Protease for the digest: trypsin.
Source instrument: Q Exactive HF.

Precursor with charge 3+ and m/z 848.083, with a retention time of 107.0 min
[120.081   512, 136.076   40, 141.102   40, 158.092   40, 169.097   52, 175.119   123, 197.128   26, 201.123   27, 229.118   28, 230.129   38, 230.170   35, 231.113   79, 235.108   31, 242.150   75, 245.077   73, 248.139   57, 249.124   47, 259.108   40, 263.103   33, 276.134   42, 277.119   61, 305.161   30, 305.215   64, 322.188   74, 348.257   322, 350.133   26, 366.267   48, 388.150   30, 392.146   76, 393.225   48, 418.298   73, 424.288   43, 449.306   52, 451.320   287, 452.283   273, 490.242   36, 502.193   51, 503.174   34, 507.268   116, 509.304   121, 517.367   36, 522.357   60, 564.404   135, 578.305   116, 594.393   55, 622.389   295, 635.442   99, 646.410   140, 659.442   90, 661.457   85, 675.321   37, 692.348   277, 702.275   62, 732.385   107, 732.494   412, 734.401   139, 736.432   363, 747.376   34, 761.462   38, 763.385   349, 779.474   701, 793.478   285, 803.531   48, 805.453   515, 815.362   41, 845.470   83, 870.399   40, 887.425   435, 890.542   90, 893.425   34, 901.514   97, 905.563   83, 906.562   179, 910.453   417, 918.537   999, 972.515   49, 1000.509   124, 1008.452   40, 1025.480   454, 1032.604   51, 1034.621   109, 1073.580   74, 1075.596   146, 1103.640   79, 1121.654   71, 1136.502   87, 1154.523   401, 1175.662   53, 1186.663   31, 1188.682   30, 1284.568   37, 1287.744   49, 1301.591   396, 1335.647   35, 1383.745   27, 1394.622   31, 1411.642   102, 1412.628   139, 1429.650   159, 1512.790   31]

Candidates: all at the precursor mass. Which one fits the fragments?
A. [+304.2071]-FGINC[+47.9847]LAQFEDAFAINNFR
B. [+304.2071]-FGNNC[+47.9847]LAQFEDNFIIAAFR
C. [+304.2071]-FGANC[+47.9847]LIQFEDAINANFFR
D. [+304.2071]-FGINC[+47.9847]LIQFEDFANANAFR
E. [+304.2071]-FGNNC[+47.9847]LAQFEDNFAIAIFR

Best fit: D
Compare the matched b and y ions: 9 for A, 5 for B, 4 for C, 18 for D and 4 for E.

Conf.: 90%
Matched peaks: immonium F (120.081), y1-NH3 (158.092), y1 (175.119), int(DF-CO) (235.108), int(IQ) (242.150), int(ED) (245.077), int(QF-CO) (248.139), int(FE-CO) (249.124), int(FE-H2O) (259.108), int(DF) (263.103), int(QF) (276.134), int(FE) (277.119), y2-NH3 (305.161), intact tag (305.215), y2 (322.188), int(FED) (392.146), y3 (393.225), a1 (424.288), b1 (452.283), y4-NH3 (490.242), y4 (507.268), b2 (509.304), y5 (578.305), a3 (594.393), b3 (622.389), y6-NH3 (675.321), y6 (692.348), b4 (736.432), y7 (763.385), b5-NH3 (870.399), b5 (887.425), y8-NH3 (893.425), y8 (910.453), a6 (972.515), b6 (1000.509), y9-NH3 (1008.452), y9 (1025.480), y10-H2O (1136.502), y10 (1154.523), y11-NH3 (1284.568), y11 (1301.591), y12-H2O (1411.642), y12-NH3 (1412.628), y12 (1429.650)